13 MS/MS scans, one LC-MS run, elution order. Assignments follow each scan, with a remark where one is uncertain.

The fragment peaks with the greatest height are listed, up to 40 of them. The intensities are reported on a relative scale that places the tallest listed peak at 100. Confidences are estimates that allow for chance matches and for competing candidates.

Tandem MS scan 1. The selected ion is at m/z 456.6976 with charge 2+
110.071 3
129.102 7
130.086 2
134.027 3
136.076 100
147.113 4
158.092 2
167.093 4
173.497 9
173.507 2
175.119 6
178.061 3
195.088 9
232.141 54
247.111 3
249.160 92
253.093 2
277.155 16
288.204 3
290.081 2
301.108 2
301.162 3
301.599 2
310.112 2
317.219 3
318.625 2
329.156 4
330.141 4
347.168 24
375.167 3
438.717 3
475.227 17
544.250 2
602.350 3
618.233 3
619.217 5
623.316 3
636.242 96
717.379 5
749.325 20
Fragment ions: imm. Y at 136.076, y5 at 636.242, a2 at 249.160, y2 at 232.141, y3 at 347.168, y6 at 749.325, y4 at 475.227, b2 at 277.155, y1 at 175.119, y5-17 at 619.217, y3-18 at 329.156, y3-17 at 330.141, y6^2+ at 375.167, int. C(+58.01)Q at 290.081, y5^2+ at 318.625, y1-17 at 158.092, y5-17^2+ at 310.112
Top hit: YLC(+58.01)QN(+0.98)GR
ID confidence: 0.99
Elemental formula: C37H57N11O14S
Order not shown by the fragments: none

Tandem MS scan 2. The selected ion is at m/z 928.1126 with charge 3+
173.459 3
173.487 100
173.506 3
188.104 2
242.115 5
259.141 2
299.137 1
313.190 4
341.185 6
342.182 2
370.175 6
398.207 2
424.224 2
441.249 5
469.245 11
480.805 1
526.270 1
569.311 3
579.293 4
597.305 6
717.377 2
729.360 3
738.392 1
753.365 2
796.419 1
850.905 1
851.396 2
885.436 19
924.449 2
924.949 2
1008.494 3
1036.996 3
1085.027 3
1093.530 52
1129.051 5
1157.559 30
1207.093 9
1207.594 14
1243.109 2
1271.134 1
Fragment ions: y25^2+ at 1093.530, y27^2+ at 1157.559, y31^3+ at 885.436, y28^2+ iso1 at 1207.594, b6 at 469.245, y28^2+ at 1207.093, b8 at 597.305, int. P(+15.99)GAV at 341.185, b5 at 370.175, y26^2+ at 1129.051, b3 at 242.115, a6 at 441.249, b8-18 at 579.293, a8 at 569.311, y23^2+ at 1008.494, y24^2+ at 1036.996, y25-17^2+ at 1085.027, y16^2+ at 717.377, a5 at 342.182, y21^2+ iso1 at 924.949, b18^2+ at 753.365, y9^2+ at 398.207, y21^2+ at 924.449, y30^2+ at 1271.134, b7 at 526.270, y8 at 738.392, b4 at 299.137
Top hit: GAP(+15.99)GAVGAP(+15.99)GPAGANGDRGEAGPAGPAGP(+15.99)AGPR
ID confidence: 0.10
Alternatives: GAP(+15.99)GAVGAP(+15.99)GPAGANGDRGEAGPAGP(+15.99)AGPAGPR (0.10); GAP(+15.99)GAVGAP(+15.99)GPAGANGDRGEAGPAGPAGPAGP(+15.99)R (0.10)

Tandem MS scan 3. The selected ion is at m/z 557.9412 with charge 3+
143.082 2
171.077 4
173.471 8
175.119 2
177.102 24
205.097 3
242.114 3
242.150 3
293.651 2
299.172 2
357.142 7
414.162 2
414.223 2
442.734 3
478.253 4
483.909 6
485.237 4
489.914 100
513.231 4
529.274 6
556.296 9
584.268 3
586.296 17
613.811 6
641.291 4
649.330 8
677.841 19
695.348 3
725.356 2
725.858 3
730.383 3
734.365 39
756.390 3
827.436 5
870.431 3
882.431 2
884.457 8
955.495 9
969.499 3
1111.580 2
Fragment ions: y16^3+ at 489.914, y16^2+ at 734.365, a2 at 177.102, y15^2+ at 677.841, y6 at 586.296, y10 at 955.495, y12^2+ at 556.296, y9 at 884.457, y14^2+ at 649.330, int. P(+15.99)GAD at 357.142, y5 at 529.274, y13^2+ at 613.811, y8 at 827.436, int. P(+15.99)G at 171.077, int. P(+15.99)GADGV at 513.231, y10^2+ at 478.253, int. P(+15.99)K at 242.150, y9^2+ at 442.734, y16-18^2+ iso1 at 725.858, int. P(+15.99)GA at 242.114, b2 at 205.097, y1 at 175.119, y16-18^2+ at 725.356, int. P(+15.99)G-28 at 143.082, y12 at 1111.580, y8^2+ at 414.223, int. P(+15.99)GADG at 414.162, int. GP(+15.99)K at 299.172, y6^2+ at 293.651
Top hit: GFP(+15.99)GADGVAGP(+15.99)KGPAGER
ID confidence: 0.75

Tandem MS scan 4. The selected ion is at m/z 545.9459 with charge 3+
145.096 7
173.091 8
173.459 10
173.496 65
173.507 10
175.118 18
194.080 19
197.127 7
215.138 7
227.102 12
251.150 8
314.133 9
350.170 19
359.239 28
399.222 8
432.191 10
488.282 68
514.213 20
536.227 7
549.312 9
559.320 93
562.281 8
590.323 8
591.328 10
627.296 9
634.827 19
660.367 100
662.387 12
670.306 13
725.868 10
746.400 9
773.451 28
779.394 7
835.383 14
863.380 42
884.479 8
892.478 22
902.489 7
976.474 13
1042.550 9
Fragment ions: y6 at 660.367, y5 at 559.320, y4 at 488.282, b7 at 863.380, y3 at 359.239, y7 at 773.451, int. PESAE at 514.213, y12-18^2+ at 634.827, b2 at 350.170, y1 at 175.118, a7 at 835.383, b8 at 976.474, int. PE at 227.102, b7^2+ at 432.191, int. PESAEL at 627.296, y10-18 at 1042.550, int. PES at 314.133, int. TA at 173.091, y8-18 at 884.479, y8 at 902.489, int. LT-18 at 197.127, int. LT at 215.138, int. TA-28 at 145.096
Top hit: YK(+58.01)PESAELTAEAIR
ID confidence: 0.75

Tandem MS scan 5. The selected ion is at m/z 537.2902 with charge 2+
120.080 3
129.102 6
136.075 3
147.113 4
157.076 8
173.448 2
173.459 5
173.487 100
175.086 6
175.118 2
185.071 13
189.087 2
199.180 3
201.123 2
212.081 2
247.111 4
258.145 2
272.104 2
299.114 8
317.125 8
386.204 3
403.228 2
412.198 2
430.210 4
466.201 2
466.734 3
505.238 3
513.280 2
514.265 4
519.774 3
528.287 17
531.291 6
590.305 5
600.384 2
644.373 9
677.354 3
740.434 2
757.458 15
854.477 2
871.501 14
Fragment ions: parent-18^2+ at 528.287, y6 at 757.458, y7 at 871.501, y5 at 644.373, b2 at 317.125, b2-18 at 299.114, y4 at 531.291, a1 at 175.086, y1-18 at 129.102, y4-17 at 514.265, y1 at 147.113, b3 at 430.210, y3-17 at 386.204, y7-17 at 854.477, y2-17 at 258.145, y3 at 403.228, y4-18 at 513.280, b3-18 at 412.198, y6-17 at 740.434
Top hit: W(+15.99)NLLQQQK
ID confidence: 0.90
Elemental formula: C48H76N14O14
Order not shown by the fragments: none

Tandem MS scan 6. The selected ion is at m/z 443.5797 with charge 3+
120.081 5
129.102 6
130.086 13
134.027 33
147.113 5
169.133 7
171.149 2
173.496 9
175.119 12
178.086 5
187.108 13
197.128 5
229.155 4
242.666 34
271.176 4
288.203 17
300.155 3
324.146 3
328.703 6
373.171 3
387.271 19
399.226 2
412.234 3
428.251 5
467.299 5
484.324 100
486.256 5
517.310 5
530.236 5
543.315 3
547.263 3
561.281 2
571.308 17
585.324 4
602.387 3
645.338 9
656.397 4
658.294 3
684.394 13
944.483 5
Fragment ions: y4 at 484.324, y4^2+ at 242.666, y3 at 387.271, y2 at 288.203, b5 at 571.308, b6 at 684.394, y1 at 175.119, y5 at 645.338, int. PV-28 at 169.133, y4-17 at 467.299, y8 at 944.483, int. PV at 197.128, int. K(+58.01)GEL at 486.256, y2-17 at 271.176, a6 at 656.397, int. K(+58.01)GE at 373.171, a5 at 543.315, int. GEL at 300.155, a2 at 171.149
Top hit: VVK(+58.01)GELC(+58.01)PVLR
ID confidence: 0.70

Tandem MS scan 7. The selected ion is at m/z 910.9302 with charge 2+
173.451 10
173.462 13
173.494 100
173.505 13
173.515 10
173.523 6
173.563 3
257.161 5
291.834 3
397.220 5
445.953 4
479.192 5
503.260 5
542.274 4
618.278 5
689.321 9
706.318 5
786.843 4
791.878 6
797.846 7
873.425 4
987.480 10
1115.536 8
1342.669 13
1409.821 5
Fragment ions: y6 at 689.321, y4 at 503.260, y5 at 618.278, b2 at 257.161
Top hit: KQC(+58.01)QTLEGSVADAEQR
ID confidence: 0.40
Alternatives: KQC(+58.01)ADLETAIADAEQR at M+1 (0.35)

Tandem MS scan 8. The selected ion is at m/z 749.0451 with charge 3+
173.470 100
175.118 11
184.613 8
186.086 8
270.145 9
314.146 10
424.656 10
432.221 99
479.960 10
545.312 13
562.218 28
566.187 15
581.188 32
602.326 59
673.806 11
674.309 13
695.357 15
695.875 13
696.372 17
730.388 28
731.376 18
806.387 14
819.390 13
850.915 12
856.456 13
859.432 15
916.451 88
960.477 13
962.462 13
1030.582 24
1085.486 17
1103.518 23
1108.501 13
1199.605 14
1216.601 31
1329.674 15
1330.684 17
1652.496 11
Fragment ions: y4 at 432.221, y9 at 916.451, y6 at 602.326, b14 at 1216.601, y7 at 730.388, b13 at 1103.518, y14-18^2+ at 696.372, b15 iso1 at 1330.684, b15 at 1329.674, y8 at 859.432, y5 at 545.312, y1 at 175.118, b4 at 314.146
Top hit: GAQGPP(+15.99)GPTGPP(+15.99)GLIGEQGIP(+15.99)GSR
ID confidence: 0.30

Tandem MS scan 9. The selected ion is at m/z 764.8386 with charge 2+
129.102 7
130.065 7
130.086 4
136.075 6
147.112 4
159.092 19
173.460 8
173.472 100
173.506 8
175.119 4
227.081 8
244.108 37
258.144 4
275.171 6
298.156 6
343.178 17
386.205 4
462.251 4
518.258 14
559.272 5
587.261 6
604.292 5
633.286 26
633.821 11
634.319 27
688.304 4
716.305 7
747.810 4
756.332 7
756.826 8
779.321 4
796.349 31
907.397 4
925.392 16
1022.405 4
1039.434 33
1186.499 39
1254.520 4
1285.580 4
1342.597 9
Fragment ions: y9 at 1186.499, b2 at 244.108, y8 at 1039.434, y6 at 796.349, y5 at 633.286, imm. W at 159.092, b3 at 343.178, y7 at 925.392, y4 at 518.258, y11 at 1342.597, parent-17^2+ at 756.332, y1-18 at 129.102, b6-17 at 716.305, imm. Y at 136.075, b5-17 at 587.261, y2 at 275.171, b5 at 604.292, y10 at 1285.580, y3-18 at 386.205, y2-17 at 258.144, y6-17 at 779.321, b10 at 1254.520, y1 at 147.112, y8-17 at 1022.405, y1-17 at 130.086
Top hit: WGVFNEYN(+0.98)NEQK
ID confidence: 0.95
Alternatives: WGVFNEYNN(+0.98)EQK (0.05)
Elemental formula: C69H93N17O23
Order not shown by the fragments: N9-E10

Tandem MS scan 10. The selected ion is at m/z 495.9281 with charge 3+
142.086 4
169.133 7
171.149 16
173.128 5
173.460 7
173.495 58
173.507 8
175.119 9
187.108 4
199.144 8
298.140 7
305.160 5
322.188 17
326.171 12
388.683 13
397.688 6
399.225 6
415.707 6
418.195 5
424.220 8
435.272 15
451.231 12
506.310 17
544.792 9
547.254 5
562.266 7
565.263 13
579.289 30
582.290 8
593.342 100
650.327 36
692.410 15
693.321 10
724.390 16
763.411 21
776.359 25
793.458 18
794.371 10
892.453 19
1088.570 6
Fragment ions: y5 at 593.342, b7-18 at 776.359, y7 at 793.458, y2 at 322.188, y4 at 506.310, y6 at 692.410, y3 at 435.272, b7-18^2+ at 388.683, b5 at 565.263, b7 at 794.371, b6 at 693.321, y1 at 175.119, b7^2+ at 397.688, y2-17 at 305.160, b5-18 at 547.254, b4 at 418.195, int. VS at 187.108
Top hit: K(+58.01)GSSFQTVSALFR
ID confidence: 0.75

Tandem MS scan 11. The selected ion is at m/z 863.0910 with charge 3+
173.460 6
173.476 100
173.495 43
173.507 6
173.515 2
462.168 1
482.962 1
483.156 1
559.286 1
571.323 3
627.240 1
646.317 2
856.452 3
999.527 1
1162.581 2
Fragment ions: y8 at 856.452, y6 at 646.317, y5 at 559.286
Top hit: LLPASFPC(+58.01)IFGPGEDQPLSPEASR at M+1
ID confidence: 0.60

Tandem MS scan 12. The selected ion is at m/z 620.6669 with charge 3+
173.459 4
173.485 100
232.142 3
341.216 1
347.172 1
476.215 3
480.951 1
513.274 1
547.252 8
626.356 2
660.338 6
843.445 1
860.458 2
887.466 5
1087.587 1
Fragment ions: y5 at 547.252, y6 at 660.338, y8 at 887.466, y4 at 476.215, y2 at 232.142, b8 at 860.458, int. PLTSNL at 626.356, int. PLTSN at 513.274, y3 at 347.172, b10 at 1087.587
Top hit: FSPLTSNLINLLAEN(+0.98)GR
ID confidence: 0.99
Elemental formula: C82H134N22O27
Order not shown by the fragments: F1-L8, G16-R17

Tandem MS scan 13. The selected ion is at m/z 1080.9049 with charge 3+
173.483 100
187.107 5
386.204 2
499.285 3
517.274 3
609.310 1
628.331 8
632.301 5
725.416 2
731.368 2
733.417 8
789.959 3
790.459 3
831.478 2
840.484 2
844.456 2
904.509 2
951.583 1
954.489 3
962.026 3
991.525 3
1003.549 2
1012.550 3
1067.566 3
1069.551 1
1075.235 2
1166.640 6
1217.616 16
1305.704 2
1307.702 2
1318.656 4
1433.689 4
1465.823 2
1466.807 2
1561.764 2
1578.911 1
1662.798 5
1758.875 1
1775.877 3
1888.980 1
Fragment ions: y11 at 1217.616, b13^2+ at 733.417, b6 at 628.331, b11 at 1166.640, y15 at 1662.798, y6 at 632.301, y13 at 1433.689, y12 at 1318.656, y9 at 991.525, y5 at 517.274, b14^2+ iso1 at 790.459, b10 at 1067.566, b17^2+ at 962.026, b14^2+ at 789.959, b18^2+ at 1012.550, y16 at 1775.877, b9 at 954.489, b5 at 499.285, b15^2+ at 840.484, int. PTQIVK(+58.01) at 725.416, parent-17^3+ at 1075.235, b16^2+ at 904.509, y8 at 844.456, b4 at 386.204, b15-18^2+ at 831.478, y7 at 731.368, b13 at 1465.823, y14 at 1561.764, b18-18^2+ at 1003.549, y11^2+ at 609.310, b14 at 1578.911, y17 at 1888.980
Top hit: AADKLEPTQIVK(+58.01)ILTQDTPEFLVDQGNAK
ID confidence: 0.75

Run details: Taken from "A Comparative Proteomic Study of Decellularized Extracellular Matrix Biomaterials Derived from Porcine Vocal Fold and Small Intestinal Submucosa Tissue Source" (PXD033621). The sample comes from Sus scrofa. Vocal fold dECM made by NaCl lysis, nuclease and isopropanol washes, then cryomilling. Lysates run as a single stacking gel band, reduced with DTT, alkylated with iodoacetic acid, trypsin digested. Nano-LC C18 3 h gradient, Orbitrap Fusion, HCD top speed. Sample details: material: vocal fold; treatment: decellularized. Proteins were subjected to digestion with trypsin. Data were collected on Orbitrap Fusion.